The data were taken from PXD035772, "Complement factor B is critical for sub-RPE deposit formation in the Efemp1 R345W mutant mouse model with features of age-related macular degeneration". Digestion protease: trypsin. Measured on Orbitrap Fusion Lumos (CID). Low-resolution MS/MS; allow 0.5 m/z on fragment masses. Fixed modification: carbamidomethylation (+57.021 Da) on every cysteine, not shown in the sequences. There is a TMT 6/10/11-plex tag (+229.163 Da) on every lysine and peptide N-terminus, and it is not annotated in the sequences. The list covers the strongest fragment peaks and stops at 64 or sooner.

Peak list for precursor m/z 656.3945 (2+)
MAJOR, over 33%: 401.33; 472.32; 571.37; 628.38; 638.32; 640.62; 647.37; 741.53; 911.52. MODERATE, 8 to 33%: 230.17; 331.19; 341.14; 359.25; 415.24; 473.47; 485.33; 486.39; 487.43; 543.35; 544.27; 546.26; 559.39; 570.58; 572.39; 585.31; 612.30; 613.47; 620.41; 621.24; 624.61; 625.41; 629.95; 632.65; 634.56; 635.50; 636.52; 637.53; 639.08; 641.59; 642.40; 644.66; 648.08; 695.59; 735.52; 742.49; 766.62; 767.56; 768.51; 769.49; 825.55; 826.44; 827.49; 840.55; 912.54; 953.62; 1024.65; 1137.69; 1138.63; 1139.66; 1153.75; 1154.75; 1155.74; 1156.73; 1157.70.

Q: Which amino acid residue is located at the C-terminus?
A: It is arginine (R).

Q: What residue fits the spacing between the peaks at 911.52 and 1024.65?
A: The interval measures 113.13 and matches leucine or isoleucine (L/I), residue mass 113.08.

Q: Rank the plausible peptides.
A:
* ELVPQDLIR | 0.99

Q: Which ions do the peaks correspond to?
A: 331.19 a1+, 359.25 b1+, 401.33 y3+, 472.32 b2+, 473.47 b2+ iso1, 543.35 a3+, 571.37 b3+, 572.39 b3+ iso1, 647.37 p-H2O++, 741.53 y6+, 742.49 y6+ iso1, 768.51 a5+, 840.55 y7+, 911.52 b6+, 912.54 b6+ iso1, 953.62 y8+, 1024.65 b7+, 1137.69 b8+, 1138.63 b8+ iso1

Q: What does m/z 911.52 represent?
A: mz=911.52; ion=b6+; description=the first 6 residues (ELVPQD), charge 1+

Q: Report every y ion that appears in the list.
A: y3, y6, y7 and y8.

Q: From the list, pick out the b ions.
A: b1, b2, b3, b6, b7 and b8.

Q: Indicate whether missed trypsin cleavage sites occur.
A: The peptide contains none.